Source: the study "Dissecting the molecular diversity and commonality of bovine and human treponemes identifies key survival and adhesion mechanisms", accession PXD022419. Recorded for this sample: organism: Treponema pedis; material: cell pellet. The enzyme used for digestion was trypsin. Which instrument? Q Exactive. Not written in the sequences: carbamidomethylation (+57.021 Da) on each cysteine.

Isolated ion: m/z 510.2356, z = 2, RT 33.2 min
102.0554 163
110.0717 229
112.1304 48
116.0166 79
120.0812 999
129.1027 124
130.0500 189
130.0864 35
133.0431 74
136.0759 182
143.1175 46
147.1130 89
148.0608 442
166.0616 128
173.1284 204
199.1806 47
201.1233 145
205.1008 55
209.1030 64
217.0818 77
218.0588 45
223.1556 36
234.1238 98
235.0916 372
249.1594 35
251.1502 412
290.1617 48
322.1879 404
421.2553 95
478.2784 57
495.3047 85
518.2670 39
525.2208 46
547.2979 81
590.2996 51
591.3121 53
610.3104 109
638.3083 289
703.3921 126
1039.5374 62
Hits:
1. IHAVGCFSE (99%)
PTMs: only the fixed ones | Formula: C44H66N12O14S | Monoisotopic mass: 1018.4542 Da | Mass error: +2.4 ppm | Residues the ladder does not order: I1-H2
Assignments:
immonium E: 102.0554
immonium H: 110.0717
immonium F: 120.0812
y1-H2O: 130.0500
immonium C(cam): 133.0431
y1: 148.0608
internal HA: 209.1030
y2-H2O: 217.0818
internal GC: 218.0588
a2: 223.1556
y2: 235.0916
b2: 251.1502
b3: 322.1879
b4: 421.2553
b5: 478.2784
a6: 610.3104
b6: 638.3083